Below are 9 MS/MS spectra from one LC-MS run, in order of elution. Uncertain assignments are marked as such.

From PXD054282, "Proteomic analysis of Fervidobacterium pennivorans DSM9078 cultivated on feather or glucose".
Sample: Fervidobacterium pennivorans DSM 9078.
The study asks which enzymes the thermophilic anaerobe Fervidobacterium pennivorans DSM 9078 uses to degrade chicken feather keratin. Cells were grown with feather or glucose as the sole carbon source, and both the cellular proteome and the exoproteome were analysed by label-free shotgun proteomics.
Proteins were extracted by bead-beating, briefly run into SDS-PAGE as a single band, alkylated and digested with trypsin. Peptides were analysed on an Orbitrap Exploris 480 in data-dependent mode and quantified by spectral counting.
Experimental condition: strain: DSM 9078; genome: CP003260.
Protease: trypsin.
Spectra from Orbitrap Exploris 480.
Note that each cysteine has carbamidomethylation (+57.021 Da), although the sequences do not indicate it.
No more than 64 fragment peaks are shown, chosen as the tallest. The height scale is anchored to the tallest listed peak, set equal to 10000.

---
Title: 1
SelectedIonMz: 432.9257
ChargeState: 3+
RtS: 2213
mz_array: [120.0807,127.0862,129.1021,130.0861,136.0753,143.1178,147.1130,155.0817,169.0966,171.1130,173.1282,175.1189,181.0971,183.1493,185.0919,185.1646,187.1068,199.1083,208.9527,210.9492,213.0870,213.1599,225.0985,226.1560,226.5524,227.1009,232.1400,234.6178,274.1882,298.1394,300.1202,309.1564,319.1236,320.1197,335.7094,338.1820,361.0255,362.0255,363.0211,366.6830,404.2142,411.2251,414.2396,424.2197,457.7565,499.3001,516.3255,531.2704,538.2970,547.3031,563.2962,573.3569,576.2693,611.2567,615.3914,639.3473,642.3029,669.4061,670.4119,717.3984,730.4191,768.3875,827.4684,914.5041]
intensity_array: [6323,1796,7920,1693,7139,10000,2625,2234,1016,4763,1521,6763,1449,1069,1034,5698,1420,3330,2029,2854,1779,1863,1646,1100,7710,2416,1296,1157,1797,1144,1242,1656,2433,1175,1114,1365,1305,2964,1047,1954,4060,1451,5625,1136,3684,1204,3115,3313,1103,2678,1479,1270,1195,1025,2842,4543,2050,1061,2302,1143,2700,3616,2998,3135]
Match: not identified
Observed mass: 1295.755 Da

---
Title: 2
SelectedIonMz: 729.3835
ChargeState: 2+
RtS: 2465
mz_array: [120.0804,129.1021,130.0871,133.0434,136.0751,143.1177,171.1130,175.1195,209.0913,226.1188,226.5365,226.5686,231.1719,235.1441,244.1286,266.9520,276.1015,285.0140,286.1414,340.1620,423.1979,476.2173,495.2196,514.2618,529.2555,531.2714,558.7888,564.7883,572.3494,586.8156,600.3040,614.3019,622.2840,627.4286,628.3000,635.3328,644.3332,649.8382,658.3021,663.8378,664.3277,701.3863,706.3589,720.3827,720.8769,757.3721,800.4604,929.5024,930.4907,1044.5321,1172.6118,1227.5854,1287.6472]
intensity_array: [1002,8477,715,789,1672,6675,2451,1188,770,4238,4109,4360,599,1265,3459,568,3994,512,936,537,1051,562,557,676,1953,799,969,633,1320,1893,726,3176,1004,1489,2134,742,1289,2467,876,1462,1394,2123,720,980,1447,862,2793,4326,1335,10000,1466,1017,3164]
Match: no peptide assigned
Observed mass: 1456.752 Da

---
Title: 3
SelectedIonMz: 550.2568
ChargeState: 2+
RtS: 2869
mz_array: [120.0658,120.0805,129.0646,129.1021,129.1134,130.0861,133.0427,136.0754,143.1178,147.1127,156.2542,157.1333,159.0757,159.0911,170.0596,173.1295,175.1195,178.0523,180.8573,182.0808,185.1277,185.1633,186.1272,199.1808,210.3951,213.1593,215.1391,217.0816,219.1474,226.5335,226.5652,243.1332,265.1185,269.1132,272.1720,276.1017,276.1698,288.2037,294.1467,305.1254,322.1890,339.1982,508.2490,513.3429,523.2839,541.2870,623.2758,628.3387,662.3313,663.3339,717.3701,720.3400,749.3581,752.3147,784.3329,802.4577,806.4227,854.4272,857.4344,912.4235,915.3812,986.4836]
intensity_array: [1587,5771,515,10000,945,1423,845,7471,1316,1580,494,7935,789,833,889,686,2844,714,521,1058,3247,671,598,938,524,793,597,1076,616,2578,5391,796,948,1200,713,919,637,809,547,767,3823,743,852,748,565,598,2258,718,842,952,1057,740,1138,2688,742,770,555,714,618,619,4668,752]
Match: AIYEDADFR
Chance of being right: 95%
Explained intensity: 43% | Bond coverage: 6 of 8 | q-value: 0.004 | Protein's organism: Fervidobacterium pennivorans | Observed mass: 1098.499 Da | Order not fixed by the main ion series: A1-I2, A6-D7
Peak annotations:
imm. F 120.0805
imm. R 129.1134
imm. Y 136.0754
a2+ 157.1333
y1+ 175.1195
b2+ 185.1277
y2+ 322.1890
y4+ 508.2490
y5+ 623.2758
y6+ 752.3147
y7+ 915.3812

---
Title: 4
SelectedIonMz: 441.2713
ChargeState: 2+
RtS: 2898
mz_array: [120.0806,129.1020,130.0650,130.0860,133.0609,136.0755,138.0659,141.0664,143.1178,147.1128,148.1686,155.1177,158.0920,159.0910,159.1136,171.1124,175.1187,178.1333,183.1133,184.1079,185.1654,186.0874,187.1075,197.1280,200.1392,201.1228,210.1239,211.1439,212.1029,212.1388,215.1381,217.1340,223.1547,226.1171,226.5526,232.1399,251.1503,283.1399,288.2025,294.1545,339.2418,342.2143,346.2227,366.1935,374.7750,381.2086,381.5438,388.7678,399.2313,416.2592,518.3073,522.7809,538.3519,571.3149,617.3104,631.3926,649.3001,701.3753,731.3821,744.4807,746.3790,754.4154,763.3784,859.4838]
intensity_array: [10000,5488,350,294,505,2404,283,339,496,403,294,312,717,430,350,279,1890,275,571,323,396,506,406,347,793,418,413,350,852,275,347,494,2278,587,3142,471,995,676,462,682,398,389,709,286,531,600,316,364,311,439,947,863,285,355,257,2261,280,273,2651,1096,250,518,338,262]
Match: none found
Observed mass: 880.528 Da

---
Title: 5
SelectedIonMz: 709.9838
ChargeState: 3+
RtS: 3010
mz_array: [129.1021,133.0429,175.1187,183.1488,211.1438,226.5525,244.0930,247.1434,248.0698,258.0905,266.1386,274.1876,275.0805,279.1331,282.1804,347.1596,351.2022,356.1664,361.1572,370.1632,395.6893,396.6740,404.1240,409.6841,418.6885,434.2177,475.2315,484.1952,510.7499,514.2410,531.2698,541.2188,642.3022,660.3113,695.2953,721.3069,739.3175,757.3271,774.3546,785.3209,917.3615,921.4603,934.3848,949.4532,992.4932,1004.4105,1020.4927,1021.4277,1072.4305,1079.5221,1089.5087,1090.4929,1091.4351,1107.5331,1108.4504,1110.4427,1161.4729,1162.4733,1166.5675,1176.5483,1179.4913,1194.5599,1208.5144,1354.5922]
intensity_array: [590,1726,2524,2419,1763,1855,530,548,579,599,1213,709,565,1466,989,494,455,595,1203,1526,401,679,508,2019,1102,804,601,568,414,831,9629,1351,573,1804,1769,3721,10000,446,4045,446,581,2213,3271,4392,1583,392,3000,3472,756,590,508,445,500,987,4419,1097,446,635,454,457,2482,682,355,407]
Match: unassigned
Observed mass: 2126.930 Da

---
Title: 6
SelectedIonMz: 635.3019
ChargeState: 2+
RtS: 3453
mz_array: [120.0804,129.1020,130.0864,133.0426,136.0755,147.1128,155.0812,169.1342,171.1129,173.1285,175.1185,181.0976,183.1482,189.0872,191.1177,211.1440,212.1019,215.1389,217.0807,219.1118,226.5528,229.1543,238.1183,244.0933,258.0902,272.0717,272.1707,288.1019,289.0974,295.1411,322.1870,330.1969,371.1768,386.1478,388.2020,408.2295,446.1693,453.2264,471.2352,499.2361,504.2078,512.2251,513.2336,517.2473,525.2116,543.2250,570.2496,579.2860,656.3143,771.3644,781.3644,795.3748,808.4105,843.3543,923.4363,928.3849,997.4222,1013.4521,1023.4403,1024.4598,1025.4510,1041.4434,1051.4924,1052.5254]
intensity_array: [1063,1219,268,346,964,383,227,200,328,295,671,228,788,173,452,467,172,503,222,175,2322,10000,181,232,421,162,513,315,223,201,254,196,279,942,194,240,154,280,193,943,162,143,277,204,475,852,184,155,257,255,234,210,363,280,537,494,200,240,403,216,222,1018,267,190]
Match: no reliable match
Observed mass: 1268.589 Da

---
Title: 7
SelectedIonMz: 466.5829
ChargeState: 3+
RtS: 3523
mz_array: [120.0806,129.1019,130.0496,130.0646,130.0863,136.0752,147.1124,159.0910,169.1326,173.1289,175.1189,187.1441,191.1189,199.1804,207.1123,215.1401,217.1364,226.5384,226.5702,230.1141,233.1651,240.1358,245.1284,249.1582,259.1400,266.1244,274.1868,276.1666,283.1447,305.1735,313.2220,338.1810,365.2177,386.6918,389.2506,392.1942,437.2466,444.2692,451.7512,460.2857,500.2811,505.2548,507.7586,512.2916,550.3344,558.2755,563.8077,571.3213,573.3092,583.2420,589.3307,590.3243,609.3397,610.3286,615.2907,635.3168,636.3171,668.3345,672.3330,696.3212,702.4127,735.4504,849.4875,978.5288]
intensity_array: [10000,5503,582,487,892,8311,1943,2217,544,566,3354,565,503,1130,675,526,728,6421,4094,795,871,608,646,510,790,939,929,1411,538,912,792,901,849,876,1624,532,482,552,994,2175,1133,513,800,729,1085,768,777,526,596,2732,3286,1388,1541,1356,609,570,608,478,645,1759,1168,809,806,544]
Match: HQTSEILEALTR
Chance of being right: 98%
Explained intensity: 20% | Bond coverage: 8 of 11 | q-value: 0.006 | Protein's organism: Fervidobacterium pennivorans | Observed mass: 1396.727 Da | Order not fixed by the main ion series: H1-Q2, T3-E5
Peak annotations:
y1+ 175.1189
y2-NH3+ 259.1400
b2+ 266.1244
y2+ 276.1666
y3+ 389.2506
y4+ 460.2857
b9++ 505.2548
y5-H2O+ 571.3213
b5+ 583.2420
y5+ 589.3307
y6+ 702.4127

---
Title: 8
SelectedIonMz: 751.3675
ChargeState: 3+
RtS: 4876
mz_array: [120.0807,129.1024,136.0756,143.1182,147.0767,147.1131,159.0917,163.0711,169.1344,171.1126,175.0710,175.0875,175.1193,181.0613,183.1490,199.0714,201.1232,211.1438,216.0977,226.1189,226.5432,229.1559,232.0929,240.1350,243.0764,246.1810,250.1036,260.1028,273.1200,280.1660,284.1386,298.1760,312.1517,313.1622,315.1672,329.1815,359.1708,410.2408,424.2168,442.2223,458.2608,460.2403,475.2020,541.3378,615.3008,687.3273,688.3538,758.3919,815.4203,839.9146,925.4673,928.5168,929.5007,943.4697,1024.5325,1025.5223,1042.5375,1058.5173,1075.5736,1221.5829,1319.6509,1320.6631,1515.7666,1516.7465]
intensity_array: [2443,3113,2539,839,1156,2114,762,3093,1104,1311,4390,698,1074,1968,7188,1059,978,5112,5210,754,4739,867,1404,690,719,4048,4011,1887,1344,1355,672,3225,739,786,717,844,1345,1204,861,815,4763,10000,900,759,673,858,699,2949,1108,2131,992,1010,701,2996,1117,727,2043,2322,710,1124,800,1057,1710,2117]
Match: not identified
Observed mass: 2251.081 Da

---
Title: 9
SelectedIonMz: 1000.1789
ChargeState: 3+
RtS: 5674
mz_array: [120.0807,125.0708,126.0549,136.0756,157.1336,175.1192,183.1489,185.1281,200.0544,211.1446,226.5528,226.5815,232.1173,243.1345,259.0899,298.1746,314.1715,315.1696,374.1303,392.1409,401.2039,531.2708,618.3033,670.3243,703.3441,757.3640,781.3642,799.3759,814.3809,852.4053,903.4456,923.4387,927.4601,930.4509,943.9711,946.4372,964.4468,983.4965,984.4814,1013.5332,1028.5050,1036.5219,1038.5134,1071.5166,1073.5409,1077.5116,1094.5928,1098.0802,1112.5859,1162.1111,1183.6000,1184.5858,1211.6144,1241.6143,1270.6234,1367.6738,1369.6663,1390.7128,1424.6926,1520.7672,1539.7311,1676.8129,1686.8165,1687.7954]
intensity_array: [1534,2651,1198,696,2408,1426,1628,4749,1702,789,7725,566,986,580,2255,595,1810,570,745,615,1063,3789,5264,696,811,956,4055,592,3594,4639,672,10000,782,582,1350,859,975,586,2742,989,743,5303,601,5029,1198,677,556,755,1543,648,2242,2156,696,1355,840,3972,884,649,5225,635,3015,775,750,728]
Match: unassigned
Observed mass: 2997.515 Da
Some peaks fit a peptide that may have been co-isolated: ALEFDGPSFIAAYSPCVR/2 at m/z 1000.48, with y1+ 175.1192, b2+ 185.1281, b3+ 314.1715, y4+ 531.2708, y5+ 618.3033, y6+ 781.3642, y7+ 852.4053, y8+ 923.4387, b9+ 964.4468, y9+ 1036.5219, y10+ 1183.6000, y11+ 1270.6234, y12+ 1367.6738, y13+ 1424.6926, y14+ 1539.7311